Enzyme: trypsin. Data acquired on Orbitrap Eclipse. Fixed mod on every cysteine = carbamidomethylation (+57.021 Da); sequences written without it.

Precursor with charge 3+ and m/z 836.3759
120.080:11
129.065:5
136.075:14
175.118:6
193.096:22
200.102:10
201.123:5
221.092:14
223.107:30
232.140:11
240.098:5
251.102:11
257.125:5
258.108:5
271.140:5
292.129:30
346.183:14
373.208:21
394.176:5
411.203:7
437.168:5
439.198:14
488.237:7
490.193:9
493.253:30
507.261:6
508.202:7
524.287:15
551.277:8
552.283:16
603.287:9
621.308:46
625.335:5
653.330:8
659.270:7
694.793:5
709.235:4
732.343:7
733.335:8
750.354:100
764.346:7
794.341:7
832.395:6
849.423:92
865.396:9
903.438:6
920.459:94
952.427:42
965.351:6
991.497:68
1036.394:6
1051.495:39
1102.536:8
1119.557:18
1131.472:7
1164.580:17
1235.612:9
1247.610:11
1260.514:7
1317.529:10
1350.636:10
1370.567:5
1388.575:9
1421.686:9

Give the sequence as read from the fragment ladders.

The precursor, m/z 836.3759 with charge state 3+, has neutral mass 2506.106 Da.

The y ladder begins at 19.018 (water plus a proton) and is read from the C-terminus:
y1 175.118: +156.100 = R
y2 232.140: +57.022 = G
y3 346.183: +114.043 = N
y4 493.253: +147.070 = F
y5 621.308: +128.055 = Q
y6 750.354: +129.046 = E
y7 849.423: +99.069 = V
y8 920.459: +71.036 = A
y9 991.497: +71.038 = A
y10 1119.557: +128.060 = Q
y(n) 1247.610: +128.053 = a gap, perhaps Q, or A + G
Subtract the last y ion from the whole peptide (MH+): 1259.50 = a gap that this step does not resolve

b-ion series, N-terminus onward, starting at 1.007 (a proton):
b2 221.092: +220.085 = a gap, perhaps G + Y
b3 292.129: +71.037 = A
b4 439.198: +147.069 = F
b5 552.283: +113.085 = L/I
b6 653.330: +101.047 = T
b(n) 1131.472: +478.142 = a gap that this step does not resolve
b(n) 1260.514: +129.042 = E
b(n) 1317.529: +57.015 = G
b(n) 1388.575: +71.046 = A

Sequence with mass gaps: [220.085]AFLT[478.142]EGAQAAVEQFNGR. Any L could be I.

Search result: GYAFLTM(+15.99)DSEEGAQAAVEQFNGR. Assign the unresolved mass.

220.085: GY, 220.085 by calculation
478.142: M(+15.99)DSE, 478.137 by calculation
Peptide mass: 2506.107 Da (calculated).

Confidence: near certain
Identified fragments: y(1) (175.12), y(2) (232.14), y(3) (346.18), y(4) (493.25), y(5) (621.31), y(6) (750.35), y(7) (849.42), y(8) (920.46), y(9) (991.50), y(10) (1119.56), y(12) (1247.61), b(2) (221.09), b(3) (292.13), b(4) (439.20), b(5) (552.28), b(6) (653.33), b(10) (1131.47), b(11) (1260.51), b(12) (1317.53), b(13) (1388.58), y(6)-H2O (732.34), y(6)-NH3 (733.34), y(7)-NH3 (832.40), y(8)-NH3 (903.44), y(10)-NH3 (1102.54), y(10)-H2O^2+ (551.28), b(13)-H2O (1370.57), a(2) (193.10), a(4) (411.20), a(5) (524.29), a(6) (625.34), internal GA (129.07), internal AQ (200.10), internal EQ-H2O (240.10), internal GAQ (257.13), internal EQ (258.11), internal AQA (271.14), imm(F) (120.08), imm(Y) (136.08)